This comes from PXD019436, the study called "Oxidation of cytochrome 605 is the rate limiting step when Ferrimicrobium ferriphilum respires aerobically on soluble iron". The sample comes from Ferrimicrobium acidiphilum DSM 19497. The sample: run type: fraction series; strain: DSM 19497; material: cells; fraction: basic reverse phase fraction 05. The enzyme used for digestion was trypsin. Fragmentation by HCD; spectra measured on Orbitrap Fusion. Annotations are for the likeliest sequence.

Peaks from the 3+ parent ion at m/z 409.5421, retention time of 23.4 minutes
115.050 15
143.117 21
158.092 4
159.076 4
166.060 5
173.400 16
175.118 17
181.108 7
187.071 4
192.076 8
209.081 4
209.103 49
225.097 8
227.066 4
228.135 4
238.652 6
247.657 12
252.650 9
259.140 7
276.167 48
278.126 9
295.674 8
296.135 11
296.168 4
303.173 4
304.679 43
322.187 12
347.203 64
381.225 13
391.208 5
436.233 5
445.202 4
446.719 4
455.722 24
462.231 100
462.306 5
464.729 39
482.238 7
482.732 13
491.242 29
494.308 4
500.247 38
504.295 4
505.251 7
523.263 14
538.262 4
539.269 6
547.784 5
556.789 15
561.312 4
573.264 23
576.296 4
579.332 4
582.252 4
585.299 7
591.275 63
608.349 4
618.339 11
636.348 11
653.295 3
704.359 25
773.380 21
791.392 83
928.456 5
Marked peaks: y4 (462.231), y7 (791.392), y3 (347.203), y5 (591.275), internal AH (209.103), y2 (276.167), y8(2+) (464.729), y9(2+) (500.247), y9-H2O(2+) (491.242), y6 (704.359), y8-H2O(2+) (455.722), y5-H2O (573.264), y7-H2O (773.380), y1 (175.118), b2 (115.050), y10(2+) (556.789), b6 (523.263), internal LAH (322.187), b7-H2O (618.339), b7 (636.348), internal AHS (296.135), internal AHS-H2O (278.126), internal HS (225.097), internal AH-CO (181.108), y11(2+) (585.299), y2-NH3 (259.140), b6-H2O (505.251), b5 (436.233), y8 (928.456), y10-H2O(2+) (547.784), y4-NH3 (445.202), a7 (608.349), y11-H2O(2+) (576.296), internal DA-CO (159.076), b3 (228.135), y1-NH3 (158.092), internal DA (187.071)
Best hit: GGLAHSIEDATR - 99%
Modifications: none | Monoisotopic mass: 1225.6051 Da | Bond coverage: 11 of 11 | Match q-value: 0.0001 | Source protein: Carbamoyl phosphate synthase large chain (carB, A0A0D8FSU5) | Protein positions: 148-159 | Observed mass: 1225.604 Da | Order not fixed by the main ion series: none